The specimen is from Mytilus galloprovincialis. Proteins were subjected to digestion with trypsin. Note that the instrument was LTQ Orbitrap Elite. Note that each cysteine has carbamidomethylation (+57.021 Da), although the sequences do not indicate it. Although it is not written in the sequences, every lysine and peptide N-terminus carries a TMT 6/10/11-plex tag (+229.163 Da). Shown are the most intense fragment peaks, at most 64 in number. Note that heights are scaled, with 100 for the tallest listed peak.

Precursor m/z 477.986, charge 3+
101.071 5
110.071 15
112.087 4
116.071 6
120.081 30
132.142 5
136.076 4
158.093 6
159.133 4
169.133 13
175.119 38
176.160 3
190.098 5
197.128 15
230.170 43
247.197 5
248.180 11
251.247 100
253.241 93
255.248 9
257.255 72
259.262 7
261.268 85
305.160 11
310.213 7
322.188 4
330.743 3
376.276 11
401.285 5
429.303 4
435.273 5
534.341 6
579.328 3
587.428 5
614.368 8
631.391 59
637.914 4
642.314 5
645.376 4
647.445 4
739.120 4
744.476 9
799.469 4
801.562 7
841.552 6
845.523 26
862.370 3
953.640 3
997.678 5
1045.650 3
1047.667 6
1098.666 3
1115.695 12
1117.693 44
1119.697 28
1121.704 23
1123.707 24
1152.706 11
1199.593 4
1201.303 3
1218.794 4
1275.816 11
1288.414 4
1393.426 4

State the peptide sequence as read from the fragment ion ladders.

The precursor is at m/z 477.986, its charge is 3+, and its neutral mass is 1430.936 Da.

With water plus a proton (19.018) as the starting point, the y ladder from the C-terminus reads:
y1 175.119: +156.101 = R
y2 322.188: +147.069 = F
y3 435.273: +113.085 = L/I
y4 534.341: +99.068 = V
y5 631.391: +97.050 = P
y6 744.476: +113.085 = L/I
y7 845.523: +101.047 = T
How far from the last y ion to MH+? 586.42 = K(+229.16) with the terminal +229.16

b ladder from the N-terminus, baseline proton = 1.007:
b1 587.428: +586.421 = K(+229.16) with the terminal +229.16
b3 801.562: +214.134 = a gap that fits L/I + T (order open)
b5 997.678: +196.116 = a gap that fits P + V (order open)
Gap from the last b ion to MH+ - H2O: 416.25 = a stretch of undetermined residues

Peptide: KTLPVIFR | calculated mass: 1430.938 Da. The masses do not tell L from I, so that choice is not read from the ladders.

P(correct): 99%
Annotation: y5 (631.391), whole tag (230.170), y1 (175.119), F immonium (120.081), y7 (845.523), y2-NH3 (305.160), y6 (744.476), y5-NH3 (614.368), b3 (801.562), internal LPV (310.213), y1-NH3 (158.093), y4 (534.341), b1 (587.428), y3 (435.273), b3++ (401.285), b5 (997.678), R-NH3 immonium (112.087), y2 (322.188)